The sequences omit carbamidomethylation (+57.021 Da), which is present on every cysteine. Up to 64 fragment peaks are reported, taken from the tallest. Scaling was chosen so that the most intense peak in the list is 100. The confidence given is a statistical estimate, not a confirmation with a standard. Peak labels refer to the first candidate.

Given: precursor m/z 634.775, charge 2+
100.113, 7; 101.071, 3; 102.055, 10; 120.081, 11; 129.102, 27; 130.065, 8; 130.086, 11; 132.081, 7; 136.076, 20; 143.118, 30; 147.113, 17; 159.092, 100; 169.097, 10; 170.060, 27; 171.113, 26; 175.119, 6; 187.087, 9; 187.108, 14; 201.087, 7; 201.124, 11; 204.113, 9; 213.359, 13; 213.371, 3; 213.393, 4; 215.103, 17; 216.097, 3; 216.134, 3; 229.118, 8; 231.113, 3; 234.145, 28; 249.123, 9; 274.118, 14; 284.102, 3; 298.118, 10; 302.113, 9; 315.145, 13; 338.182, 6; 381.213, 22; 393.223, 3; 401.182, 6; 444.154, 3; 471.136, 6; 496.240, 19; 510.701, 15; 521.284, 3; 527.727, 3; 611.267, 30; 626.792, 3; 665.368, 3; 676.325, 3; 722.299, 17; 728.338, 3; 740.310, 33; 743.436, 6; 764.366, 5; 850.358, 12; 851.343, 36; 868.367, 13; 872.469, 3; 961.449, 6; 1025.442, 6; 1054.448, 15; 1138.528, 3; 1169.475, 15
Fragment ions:
101.071  imm. Q
102.055  imm. E
120.081  imm. F
129.102  y1-H2O
130.086  y1-NH3
147.113  y1
159.092  imm. W
187.108  a2
215.103  b2
216.134  y2-H2O
234.145  y2
274.118  DW-CO internal
302.113  DW internal
315.145  WQ internal
381.213  y3
401.182  b3
496.240  y4
527.727  y8++
611.267  y5
722.299  y6-H2O
740.310  y6
850.358  y7-H2O
851.343  y7-NH3
868.367  y7
1054.448  y8
1169.475  y9
Rank 1: VDWQEN[+0.9840]DFSK (near certain, 99%)
PTMs: deamidation on N6; Formula: C56H77N13O21; Calculated monoisotopic mass: 1267.5357 Da; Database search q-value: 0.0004; Species: Mus musculus; Precursor neutral mass: 1267.535 Da

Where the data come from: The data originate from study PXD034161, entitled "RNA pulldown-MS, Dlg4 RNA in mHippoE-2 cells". The biological source of the sample is Mus musculus. The proteins had been digested by trypsin. Instrument for these spectra: Q Exactive HF.